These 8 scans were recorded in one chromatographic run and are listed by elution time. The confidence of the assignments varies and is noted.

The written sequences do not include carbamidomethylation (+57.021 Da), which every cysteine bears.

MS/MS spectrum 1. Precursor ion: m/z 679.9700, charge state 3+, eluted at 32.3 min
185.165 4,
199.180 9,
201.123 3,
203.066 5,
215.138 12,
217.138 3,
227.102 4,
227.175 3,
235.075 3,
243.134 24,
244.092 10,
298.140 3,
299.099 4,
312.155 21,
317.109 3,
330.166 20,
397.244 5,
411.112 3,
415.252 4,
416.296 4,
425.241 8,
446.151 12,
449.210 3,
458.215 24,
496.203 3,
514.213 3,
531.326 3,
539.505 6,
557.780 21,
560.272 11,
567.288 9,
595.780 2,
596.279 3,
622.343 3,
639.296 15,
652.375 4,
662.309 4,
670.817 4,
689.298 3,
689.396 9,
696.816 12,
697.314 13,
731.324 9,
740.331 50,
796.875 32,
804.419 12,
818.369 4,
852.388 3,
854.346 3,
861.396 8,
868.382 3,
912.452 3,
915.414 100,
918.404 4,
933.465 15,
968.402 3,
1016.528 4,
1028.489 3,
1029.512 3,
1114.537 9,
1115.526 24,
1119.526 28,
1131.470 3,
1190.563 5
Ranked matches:
  DSNELSDSAGEEDSADLKR (prob. 99%)
Elemental formula: C79H128N24O39
Explained intensity: 47%
Taxon: Homo sapiens
Neutral mass: 2036.888 Da
Order not fixed by the main ion series: D1-S2, G10-E11, S14-A15, L17-R19
What each peak is: 203.066 = b2 | 299.099 = b3-H2O | 312.155 = internal ELS-H2O | 317.109 = b3 | 330.166 = internal ELS | 416.296 = y3 | 446.151 = b4 | 531.326 = y4 | 560.272 = y10²⁺ | 595.780 = y11²⁺ | 596.279 = y11²⁺ isotope | 639.296 = y12²⁺ | 689.396 = y6 | 696.816 = y13²⁺ | 697.314 = y13²⁺ isotope | 731.324 = y14-H2O²⁺ | 740.331 = y14²⁺ | 796.875 = y15²⁺ | 804.419 = y7 | 852.388 = y16-H2O²⁺ | 861.396 = y16²⁺ | 918.404 = y17²⁺ | 933.465 = y8 | 1119.526 = y10 | 1190.563 = y11

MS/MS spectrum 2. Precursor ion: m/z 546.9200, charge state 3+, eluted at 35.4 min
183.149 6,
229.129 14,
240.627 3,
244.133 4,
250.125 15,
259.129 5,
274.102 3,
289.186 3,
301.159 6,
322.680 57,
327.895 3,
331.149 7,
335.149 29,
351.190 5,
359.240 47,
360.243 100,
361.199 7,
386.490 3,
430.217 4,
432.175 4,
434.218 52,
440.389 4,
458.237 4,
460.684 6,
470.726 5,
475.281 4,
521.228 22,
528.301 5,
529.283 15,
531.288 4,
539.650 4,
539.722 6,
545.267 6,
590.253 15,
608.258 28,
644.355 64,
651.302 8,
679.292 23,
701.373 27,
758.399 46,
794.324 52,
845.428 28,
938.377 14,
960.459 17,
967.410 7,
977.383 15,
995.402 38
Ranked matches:
  RGFCSADSGGPLVCR (prob. 99%)
Elemental formula: C66H107N23O22S2
Explained intensity: 67%
Taxon: Homo sapiens
Neutral mass: 1637.738 Da
Order not fixed by the main ion series: R1-F3, P11-L12, C14-R15
What each peak is: 274.102 = internal SAD | 322.680 = y5²⁺ | 331.149 = b6-H2O²⁺ | 335.149 = y2 | 351.190 = y6²⁺ | 361.199 = b3 | 432.175 = b8-H2O²⁺ | 434.218 = y3 | 460.684 = b9-H2O²⁺ | 521.228 = b4 | 590.253 = b5-H2O | 608.258 = b5 | 644.355 = y5 | 651.302 = a6 | 679.292 = b6 | 701.373 = y6 | 758.399 = y7 | 794.324 = b7 | 845.428 = y8 | 938.377 = b9 | 960.459 = y9 | 977.383 = b10-H2O | 995.402 = b10

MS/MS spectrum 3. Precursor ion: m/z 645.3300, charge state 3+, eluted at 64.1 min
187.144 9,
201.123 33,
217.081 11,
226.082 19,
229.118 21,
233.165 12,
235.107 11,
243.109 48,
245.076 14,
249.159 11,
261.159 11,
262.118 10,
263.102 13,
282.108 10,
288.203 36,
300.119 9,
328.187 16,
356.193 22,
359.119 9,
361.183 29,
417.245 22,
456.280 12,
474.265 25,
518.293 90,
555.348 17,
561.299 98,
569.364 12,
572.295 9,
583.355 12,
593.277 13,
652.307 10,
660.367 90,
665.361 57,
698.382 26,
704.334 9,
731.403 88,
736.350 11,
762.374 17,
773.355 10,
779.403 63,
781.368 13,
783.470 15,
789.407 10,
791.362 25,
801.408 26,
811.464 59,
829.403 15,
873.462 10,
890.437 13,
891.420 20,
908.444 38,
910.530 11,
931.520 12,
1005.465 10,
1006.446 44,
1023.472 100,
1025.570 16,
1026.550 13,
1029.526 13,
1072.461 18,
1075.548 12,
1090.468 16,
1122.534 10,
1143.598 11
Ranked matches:
  NQIKVDLVDENFTELR with an M+1 precursor (prob. 90%)
Elemental formula: C84H137N23O29
Explained intensity: 56%
Taxon: Homo sapiens
Neutral mass: 1932.968 Da (M+1 peak)
Order not fixed by the main ion series: N1-Q2, K4-V5, L15-R16
What each peak is: 201.123 = internal DL-CO | 217.081 = internal DE-CO | 226.082 = b2-NH3 | 229.118 = internal DL | 243.109 = b2 | 245.076 = internal DE | 262.118 = internal NF | 288.203 = y2 | 328.187 = internal VDL | 356.193 = b3 | 359.119 = internal DEN | 417.245 = y3 | 456.280 = internal IKVD | 518.293 = y4 | 583.355 = b5 | 665.361 = y5 | 698.382 = b6 | 762.374 = y6-NH3 | 779.403 = y6 | 783.470 = a7 | 789.407 = y13²⁺ | 811.464 = b7 | 890.437 = y7-H2O | 891.420 = y7-NH3 | 908.444 = y7 | 910.530 = b8 | 1005.465 = y8-H2O | 1006.446 = y8-NH3 | 1023.472 = y8 | 1025.570 = b9 | 1122.534 = y9

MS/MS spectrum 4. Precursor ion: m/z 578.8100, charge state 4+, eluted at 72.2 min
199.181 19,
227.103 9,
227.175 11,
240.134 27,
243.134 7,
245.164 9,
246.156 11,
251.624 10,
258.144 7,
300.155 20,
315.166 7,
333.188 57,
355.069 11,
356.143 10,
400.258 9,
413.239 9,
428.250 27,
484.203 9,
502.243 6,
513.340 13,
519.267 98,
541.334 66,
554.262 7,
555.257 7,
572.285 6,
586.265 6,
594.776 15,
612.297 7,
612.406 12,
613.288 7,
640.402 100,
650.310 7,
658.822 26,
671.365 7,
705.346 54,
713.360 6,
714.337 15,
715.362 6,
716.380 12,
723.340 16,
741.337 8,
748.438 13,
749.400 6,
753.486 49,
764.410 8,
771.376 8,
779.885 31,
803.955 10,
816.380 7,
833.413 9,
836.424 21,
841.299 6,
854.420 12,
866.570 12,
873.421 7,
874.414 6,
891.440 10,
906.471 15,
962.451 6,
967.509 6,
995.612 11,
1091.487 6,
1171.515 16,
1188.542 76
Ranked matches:
  KGEILVIIEKPEEQWWSAR with an M+1 precursor (prob. 90%)
Elemental formula: C107H167N27O30
Explained intensity: 83%
Taxon: Homo sapiens
Neutral mass: 2311.211 Da (M+1 peak)
Order not fixed by the main ion series: K1-E3, E13-Q14, A18-R19
What each peak is: 199.181 = internal IL-CO | 227.103 = internal PE | 227.175 = internal IL | 240.134 = internal EK-H2O | 243.134 = internal EI | 246.156 = y2 | 251.624 = y4-NH3²⁺ | 258.144 = internal EK | 300.155 = internal GEI | 315.166 = b3 | 333.188 = y3 | 356.143 = internal PEE | 400.258 = a4 | 413.239 = internal GEIL | 428.250 = b4 | 484.203 = internal PEEQ | 502.243 = y4-NH3 | 513.340 = a5 | 519.267 = y4 | 541.334 = b5 | 586.265 = y9-NH3²⁺ | 594.776 = y9²⁺ | 612.406 = a6 | 640.402 = b6 | 650.310 = y10-NH3²⁺ | 658.822 = y10²⁺ | 705.346 = y5 | 714.337 = y11-H2O²⁺ | 723.340 = y11²⁺ | 753.486 = b7 | 771.376 = y12-NH3²⁺ | 779.885 = y12²⁺ | 803.955 = b14²⁺ | 816.380 = y6-NH3 | 836.424 = y13²⁺ | 866.570 = b8 | 962.451 = y7 | 995.612 = b9 | 1091.487 = y8 | 1171.515 = y9-NH3 | 1188.542 = y9

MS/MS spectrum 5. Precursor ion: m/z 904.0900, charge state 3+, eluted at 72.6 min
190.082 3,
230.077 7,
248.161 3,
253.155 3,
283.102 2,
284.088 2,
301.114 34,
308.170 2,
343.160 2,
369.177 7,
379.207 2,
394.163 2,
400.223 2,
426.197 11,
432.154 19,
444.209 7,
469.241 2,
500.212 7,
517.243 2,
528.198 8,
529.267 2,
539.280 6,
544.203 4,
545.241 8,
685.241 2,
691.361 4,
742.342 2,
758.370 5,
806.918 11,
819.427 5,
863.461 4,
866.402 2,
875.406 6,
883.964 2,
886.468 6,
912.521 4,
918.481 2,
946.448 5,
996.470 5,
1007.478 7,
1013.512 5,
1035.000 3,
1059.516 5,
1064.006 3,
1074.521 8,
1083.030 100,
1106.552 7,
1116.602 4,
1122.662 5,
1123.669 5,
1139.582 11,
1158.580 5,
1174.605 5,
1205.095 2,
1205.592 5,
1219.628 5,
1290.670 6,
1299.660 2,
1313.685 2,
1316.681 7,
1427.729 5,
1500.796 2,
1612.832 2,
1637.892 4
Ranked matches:
  DGQMLPGEDEPLHALVTANTMENVK with an M+1 precursor (prob. 90%)
Elemental formula: C114H185N31O41S2
Explained intensity: 56%
Taxon: Homo sapiens
Neutral mass: 2709.248 Da (M+1 peak)
Order not fixed by the main ion series: D1-Q3, P6-D9, P11-L12, T17-K25
What each peak is: 283.102 = b3-H2O | 284.088 = b3-NH3 | 301.114 = b3 | 343.160 = internal ENV | 432.154 = b4 | 517.243 = a5 | 545.241 = b5 | 819.427 = y15²⁺ | 883.964 = y16²⁺ | 1007.478 = y9 | 1074.521 = y20-NH3²⁺ | 1083.030 = y20²⁺ | 1106.552 = y10 | 1139.582 = y21²⁺ | 1205.095 = y22²⁺ | 1205.592 = y22²⁺ isotope | 1219.628 = y11 | 1290.670 = y12 | 1427.729 = y13 | 1637.892 = y15

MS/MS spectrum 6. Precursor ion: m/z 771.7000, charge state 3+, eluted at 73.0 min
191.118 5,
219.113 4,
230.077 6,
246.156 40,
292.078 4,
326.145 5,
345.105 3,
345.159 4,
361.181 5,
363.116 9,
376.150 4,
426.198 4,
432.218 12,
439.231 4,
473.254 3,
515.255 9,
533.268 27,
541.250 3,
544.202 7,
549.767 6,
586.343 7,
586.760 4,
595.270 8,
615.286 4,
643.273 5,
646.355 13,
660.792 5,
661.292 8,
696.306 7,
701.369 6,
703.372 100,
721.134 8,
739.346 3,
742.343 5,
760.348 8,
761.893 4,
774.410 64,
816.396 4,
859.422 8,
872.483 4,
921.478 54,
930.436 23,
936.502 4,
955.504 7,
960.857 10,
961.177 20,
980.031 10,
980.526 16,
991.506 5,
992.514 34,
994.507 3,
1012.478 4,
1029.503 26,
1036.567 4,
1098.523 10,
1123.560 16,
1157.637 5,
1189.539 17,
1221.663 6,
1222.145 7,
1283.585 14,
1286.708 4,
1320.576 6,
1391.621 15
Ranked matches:
  KICALDDNVCMAFAGLTADAR with an M+1 precursor (prob. 90%)
Elemental formula: C96H158N28O32S3
Explained intensity: 75%
Taxon: Homo sapiens
Neutral mass: 2312.078 Da (M+1 peak)
Order not fixed by the main ion series: K1-A4, A20-R21
What each peak is: 191.118 = internal AF-CO | 219.113 = internal AF | 230.077 = internal DN | 246.156 = y2 | 292.078 = internal CM | 345.105 = internal DDN | 345.159 = internal ICA | 361.181 = y3 | 363.116 = internal CMA | 432.218 = y4 | 473.254 = b4 | 515.255 = b9²⁺ | 533.268 = y5 | 586.343 = b5 | 586.760 = b10-NH3²⁺ | 595.270 = b10²⁺ | 646.355 = y6 | 660.792 = b11²⁺ | 661.292 = b11²⁺ isotope | 696.306 = b12²⁺ | 701.369 = b6 | 703.372 = y7 | 774.410 = y8 | 816.396 = b7 | 921.478 = y9 | 930.436 = b8 | 992.514 = y10 | 1012.478 = b9-NH3 | 1029.503 = b9 | 1123.560 = y11 | 1189.539 = b10 | 1283.585 = y12 | 1320.576 = b11 | 1391.621 = b12

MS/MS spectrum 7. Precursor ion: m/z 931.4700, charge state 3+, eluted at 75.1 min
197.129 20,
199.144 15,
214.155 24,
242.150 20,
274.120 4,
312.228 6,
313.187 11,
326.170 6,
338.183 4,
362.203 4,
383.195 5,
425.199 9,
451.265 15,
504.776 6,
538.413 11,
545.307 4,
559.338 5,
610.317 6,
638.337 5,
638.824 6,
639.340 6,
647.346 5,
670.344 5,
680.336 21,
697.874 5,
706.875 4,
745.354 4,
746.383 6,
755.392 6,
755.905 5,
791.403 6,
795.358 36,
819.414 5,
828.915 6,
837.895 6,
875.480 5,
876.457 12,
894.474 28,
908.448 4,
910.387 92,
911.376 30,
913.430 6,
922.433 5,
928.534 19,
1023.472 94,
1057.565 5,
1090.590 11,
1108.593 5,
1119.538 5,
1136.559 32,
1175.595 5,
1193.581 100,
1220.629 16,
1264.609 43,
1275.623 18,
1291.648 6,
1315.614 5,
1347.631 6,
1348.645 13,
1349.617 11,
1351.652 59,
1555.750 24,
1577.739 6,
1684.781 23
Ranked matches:
  QLAELNKNPVEGFSAGLIDDNDLYR with an M+1 precursor (prob. 50%)
  QLAELN(+0.98)KNPVEGFSAGLIDDNDLYR (prob. 35%)
  QLAELNKN(+0.98)PVEGFSAGLIDDNDLYR (prob. 5%)
Taxon: Homo sapiens
Neutral mass: 2791.388 Da (M+1 peak)
What each peak is (first sequence): 197.129 = internal PV | 214.155 = a2 | 242.150 = b2 | 313.187 = b3 | 326.170 = internal PVE | 338.183 = y2 | 383.195 = internal PVEG | 425.199 = b4-NH3 | 451.265 = y3 | 504.776 = b9²⁺ | 545.307 = b10-H2O²⁺ | 610.317 = b11-NH3²⁺ | 638.337 = b12-H2O²⁺ | 638.824 = b12-NH3²⁺ | 647.346 = b12²⁺ | 680.336 = y5 | 755.392 = b14-H2O²⁺ | 791.403 = b15-NH3²⁺ | 795.358 = y6 | 819.414 = b16-H2O²⁺ | 876.457 = b17-NH3²⁺ | 894.474 = b8-NH3 | 910.387 = y7 | 1023.472 = y8 | 1090.590 = b10-NH3 | 1119.538 = y9-NH3 | 1136.559 = y9 | 1175.595 = y21²⁺ | 1193.581 = y10 | 1264.609 = y11 | 1275.623 = y23²⁺ | 1351.652 = y12 | 1555.750 = y14 | 1684.781 = y15

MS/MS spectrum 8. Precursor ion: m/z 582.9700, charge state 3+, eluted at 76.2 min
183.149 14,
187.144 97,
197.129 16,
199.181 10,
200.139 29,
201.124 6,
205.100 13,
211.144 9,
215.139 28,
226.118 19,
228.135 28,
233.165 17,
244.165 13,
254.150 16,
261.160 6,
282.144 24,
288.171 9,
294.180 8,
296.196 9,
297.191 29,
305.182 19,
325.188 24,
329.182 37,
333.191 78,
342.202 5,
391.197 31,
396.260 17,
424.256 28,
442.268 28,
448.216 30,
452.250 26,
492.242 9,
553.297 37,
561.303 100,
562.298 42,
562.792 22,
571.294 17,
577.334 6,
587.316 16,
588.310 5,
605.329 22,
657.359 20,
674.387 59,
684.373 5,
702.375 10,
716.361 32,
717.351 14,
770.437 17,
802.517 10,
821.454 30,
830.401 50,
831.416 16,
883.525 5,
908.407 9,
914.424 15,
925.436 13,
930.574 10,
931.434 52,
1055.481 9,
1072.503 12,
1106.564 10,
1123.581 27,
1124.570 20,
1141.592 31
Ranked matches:
  TINLYPLTNYTFGTK with an M+1 precursor (prob. 90%)
Elemental formula: C82H124N18O24
Explained intensity: 55%
Taxon: Homo sapiens
Neutral mass: 1745.888 Da (M+1 peak)
Order not fixed by the main ion series: T1-I2, L7-T8, G13-K15
What each peak is: 183.149 = internal PL-CO | 187.144 = a2 | 197.129 = b2-H2O | 200.139 = internal IN-CO | 211.144 = internal PL | 215.139 = b2 | 228.135 = internal IN | 305.182 = y3 | 329.182 = b3 | 391.197 = internal NLY | 424.256 = b4-H2O | 442.268 = b4 | 452.250 = y4 | 492.242 = internal LTNY | 553.297 = y5 | 562.298 = y10-H2O²⁺ | 562.792 = y10-NH3²⁺ | 571.294 = y10²⁺ | 577.334 = a5 | 587.316 = b5-H2O | 588.310 = b5-NH3 | 605.329 = b5 | 674.387 = a6 | 684.373 = b6-H2O | 702.375 = b6 | 716.361 = y6 | 830.401 = y7 | 914.424 = y8-NH3 | 1123.581 = y10-H2O | 1124.570 = y10-NH3 | 1141.592 = y10

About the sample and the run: This sample is of Homo sapiens origin. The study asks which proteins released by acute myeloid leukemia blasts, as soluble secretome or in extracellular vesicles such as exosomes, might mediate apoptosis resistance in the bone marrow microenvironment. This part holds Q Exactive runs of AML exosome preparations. Sample details: material: exosomes (extracellular vesicles) from AML blasts; clinical group: acute myeloid leukemia; method: LC-MS/MS, Q Exactive. The digestion used trypsin. Method used for fragmentation: HCD.